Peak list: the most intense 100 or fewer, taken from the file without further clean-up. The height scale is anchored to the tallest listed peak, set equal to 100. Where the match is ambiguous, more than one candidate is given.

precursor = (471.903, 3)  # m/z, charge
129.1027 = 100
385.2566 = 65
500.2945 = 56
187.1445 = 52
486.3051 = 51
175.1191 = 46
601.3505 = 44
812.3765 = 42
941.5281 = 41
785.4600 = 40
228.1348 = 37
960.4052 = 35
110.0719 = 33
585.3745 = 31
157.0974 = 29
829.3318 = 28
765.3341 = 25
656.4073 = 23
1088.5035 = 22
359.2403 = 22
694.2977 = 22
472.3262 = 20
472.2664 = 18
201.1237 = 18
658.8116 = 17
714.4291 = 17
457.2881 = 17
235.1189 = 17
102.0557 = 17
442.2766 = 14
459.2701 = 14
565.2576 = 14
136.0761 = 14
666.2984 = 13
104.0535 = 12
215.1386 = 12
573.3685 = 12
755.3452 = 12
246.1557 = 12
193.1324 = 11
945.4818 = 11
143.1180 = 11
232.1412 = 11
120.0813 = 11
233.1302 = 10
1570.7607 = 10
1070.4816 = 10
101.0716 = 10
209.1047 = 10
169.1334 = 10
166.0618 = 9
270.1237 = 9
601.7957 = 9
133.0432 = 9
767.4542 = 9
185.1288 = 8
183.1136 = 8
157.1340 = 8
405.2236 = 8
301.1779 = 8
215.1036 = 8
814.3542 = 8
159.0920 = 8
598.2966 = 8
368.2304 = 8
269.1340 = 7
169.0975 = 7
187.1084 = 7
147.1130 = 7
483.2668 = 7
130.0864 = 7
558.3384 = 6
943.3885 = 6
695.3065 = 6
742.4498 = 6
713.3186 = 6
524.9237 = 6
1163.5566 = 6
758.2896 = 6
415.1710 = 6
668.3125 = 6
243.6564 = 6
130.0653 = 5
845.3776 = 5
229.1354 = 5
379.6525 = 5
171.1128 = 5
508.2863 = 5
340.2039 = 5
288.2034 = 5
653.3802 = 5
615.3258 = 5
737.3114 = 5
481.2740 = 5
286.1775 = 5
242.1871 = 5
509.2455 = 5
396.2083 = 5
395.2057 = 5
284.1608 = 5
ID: M(ox)LAHC(cam)EAVTPIR (very high, 99%)
Modified residues: oxidation on M1 and carbamidomethylation on C5; Calculated mass: 1412.6904 Da; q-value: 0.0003; Neutral mass: 1412.687 Da; Order taken from the database: M1-H4
Identified fragments: E immonium at 102.0557; M immonium at 104.0535; H immonium at 110.0719; C(cam) immonium at 133.0432; y1 at 175.1191; y3++ at 193.1324; a2 at 233.1302; b4++ at 235.1189; y4++ at 243.6564; y2 at 288.2034; y3-NH3 at 368.2304; b6++ at 379.6525; y3 at 385.2566; b4-CH4SO at 405.2236; b7++ at 415.1710; y4 at 486.3051; b5-CH4SO at 565.2576; y5 at 585.3745; y6 at 656.4073; b6-CH4SO at 694.2977; b6-CH4SO 13C at 695.3065; b6 at 758.2896; b7-CH4SO at 765.3341; y7-H2O at 767.4542; y7 at 785.4600; b7 at 829.3318; y8 at 945.4818

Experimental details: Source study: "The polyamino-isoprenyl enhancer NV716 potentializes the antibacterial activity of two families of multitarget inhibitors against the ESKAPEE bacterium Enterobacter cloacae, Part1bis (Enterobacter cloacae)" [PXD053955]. The sample originates from Enterobacter cloacae. Recorded for this sample: strain: ATCC 23355; material: cell lysate; extract: streptavidin enrichment of click-labelled proteins. Digest: trypsin. Which instrument? Q Exactive Plus. The software merged each recognised isotope cluster into one peak at charge 1.